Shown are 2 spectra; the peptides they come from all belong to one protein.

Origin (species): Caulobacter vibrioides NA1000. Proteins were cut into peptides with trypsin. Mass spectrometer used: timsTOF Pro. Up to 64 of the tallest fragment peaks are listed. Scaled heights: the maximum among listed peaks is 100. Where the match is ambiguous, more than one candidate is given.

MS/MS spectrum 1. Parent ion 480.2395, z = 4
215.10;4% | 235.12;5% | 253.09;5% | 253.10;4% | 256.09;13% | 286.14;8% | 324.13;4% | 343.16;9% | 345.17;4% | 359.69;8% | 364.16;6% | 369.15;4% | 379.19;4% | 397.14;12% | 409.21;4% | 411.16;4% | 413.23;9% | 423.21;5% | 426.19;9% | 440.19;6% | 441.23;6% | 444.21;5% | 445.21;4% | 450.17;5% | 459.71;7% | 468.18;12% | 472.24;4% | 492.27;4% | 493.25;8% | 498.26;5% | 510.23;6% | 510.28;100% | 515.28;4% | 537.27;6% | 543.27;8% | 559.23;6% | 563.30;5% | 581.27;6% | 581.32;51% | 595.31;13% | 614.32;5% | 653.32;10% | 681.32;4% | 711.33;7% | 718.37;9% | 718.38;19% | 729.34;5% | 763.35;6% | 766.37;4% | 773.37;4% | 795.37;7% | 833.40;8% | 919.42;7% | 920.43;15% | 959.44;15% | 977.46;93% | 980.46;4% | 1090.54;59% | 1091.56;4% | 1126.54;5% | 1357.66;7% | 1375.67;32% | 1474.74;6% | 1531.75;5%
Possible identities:
1. GIDTGVADVIGSDHAPHTR, 0.99
Ions assigned: {"215.10": "DV internal", "235.12": "PH internal", "253.09": "DH internal", "286.14": "b3", "343.16": "GVAD internal", "359.69": "y6 2+", "397.14": "GSDH internal", "411.16": "SDHA internal", "413.23": "y3", "426.19": "b5-H2O", "444.21": "b5", "492.27": "y4-H2O", "493.25": "y4-NH3", "510.28": "y4", "537.27": "y10-NH3 2+", "543.27": "b6", "563.30": "y5-H2O", "581.32": "y5", "595.31": "y11 2+", "614.32": "b7", "711.33": "b8-H2O", "718.38": "y6", "729.34": "b8", "766.37": "y15 2+", "833.40": "y7", "920.43": "y8", "959.44": "y9-H2O", "977.46": "y9", "1090.54": "y10", "1357.66": "y13-H2O", "1375.67": "y13", "1474.74": "y14", "1531.75": "y15"}

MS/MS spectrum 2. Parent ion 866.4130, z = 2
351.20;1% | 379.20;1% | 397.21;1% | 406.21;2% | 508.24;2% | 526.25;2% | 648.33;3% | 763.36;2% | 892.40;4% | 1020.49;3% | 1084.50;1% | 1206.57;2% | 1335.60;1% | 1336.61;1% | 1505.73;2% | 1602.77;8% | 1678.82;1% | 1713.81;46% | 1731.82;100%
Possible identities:
1. EPGLEWKEDLESGSR, 0.99
Ions assigned: {"379.20": "b4-H2O", "397.21": "b4", "406.21": "y4", "508.24": "b5-H2O", "526.25": "b5", "648.33": "y6", "763.36": "y7", "892.40": "y8", "1020.49": "y9", "1084.50": "b9", "1206.57": "y10", "1335.60": "y11", "1336.61": "y11 isotope", "1505.73": "y13", "1602.77": "y14", "1731.82": "p"}

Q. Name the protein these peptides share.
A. Dihydroorotase (CCNA_00392, A0A0H3C5S1).

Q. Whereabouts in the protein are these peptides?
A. EPGLEWKEDLESGSR (67-81), GIDTGVADVIGSDHAPHTR (293-311).

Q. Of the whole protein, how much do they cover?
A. 8% coverage, from 34 of 444 residues.